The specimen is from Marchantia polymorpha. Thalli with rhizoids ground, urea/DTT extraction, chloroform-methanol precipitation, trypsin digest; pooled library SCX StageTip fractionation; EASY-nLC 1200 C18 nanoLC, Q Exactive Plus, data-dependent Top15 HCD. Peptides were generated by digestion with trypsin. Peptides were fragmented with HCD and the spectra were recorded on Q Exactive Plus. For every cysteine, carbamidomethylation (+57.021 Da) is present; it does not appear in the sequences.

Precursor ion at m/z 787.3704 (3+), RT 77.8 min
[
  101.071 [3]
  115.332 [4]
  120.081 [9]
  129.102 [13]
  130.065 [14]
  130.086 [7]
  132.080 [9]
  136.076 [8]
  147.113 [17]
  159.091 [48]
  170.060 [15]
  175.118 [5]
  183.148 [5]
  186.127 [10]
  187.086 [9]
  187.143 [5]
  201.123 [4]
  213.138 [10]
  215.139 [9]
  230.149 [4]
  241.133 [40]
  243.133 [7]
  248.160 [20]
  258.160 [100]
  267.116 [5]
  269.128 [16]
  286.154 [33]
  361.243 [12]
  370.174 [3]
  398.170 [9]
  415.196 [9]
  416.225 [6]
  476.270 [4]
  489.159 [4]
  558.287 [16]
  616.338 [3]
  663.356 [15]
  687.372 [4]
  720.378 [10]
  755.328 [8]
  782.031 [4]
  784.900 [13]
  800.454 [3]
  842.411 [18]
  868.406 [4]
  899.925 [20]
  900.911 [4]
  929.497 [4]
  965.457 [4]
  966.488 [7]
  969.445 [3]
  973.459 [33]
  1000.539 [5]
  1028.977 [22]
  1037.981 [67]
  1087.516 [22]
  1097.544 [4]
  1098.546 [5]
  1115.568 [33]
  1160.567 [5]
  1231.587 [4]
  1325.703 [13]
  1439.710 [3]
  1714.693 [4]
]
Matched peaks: 101.07 (immonium Q); 120.08 (immonium F); 129.10 (y1-H2O); 130.09 (y1-NH3); 147.11 (y1); 159.09 (immonium W); 187.14 (internal IT-CO); 215.14 (internal IT); 230.15 (y2-H2O); 248.16 (y2); 258.16 (a2); 286.15 (b2); 361.24 (y3); 415.20 (b3); 476.27 (y4); 558.29 (y9²⁺); 663.36 (y11²⁺); 720.38 (y12²⁺); 755.33 (internal PQREED); 784.90 (y13²⁺); 842.41 (y14²⁺); 899.93 (y15²⁺); 973.46 (y16²⁺); 1028.98 (y17-H2O²⁺); 1037.98 (y17²⁺); 1087.52 (y18²⁺); 1098.55 (y9-NH3); 1115.57 (y9); 1325.70 (y11)
Proposed sequence: WVEFDDENPIPQREEDITK
How sure: firm, 99%
Modifications: none | Formula: C104H154N26O37 | Theoretical neutral mass: 2359.0968 Da | Mass error: -3.2 ppm | Share of listed intensity explained: 70% | Cleavages seen: 13 of 18 | Neutral mass: 2359.089 Da | Order not shown by the fragments: P9-I10, P11-E15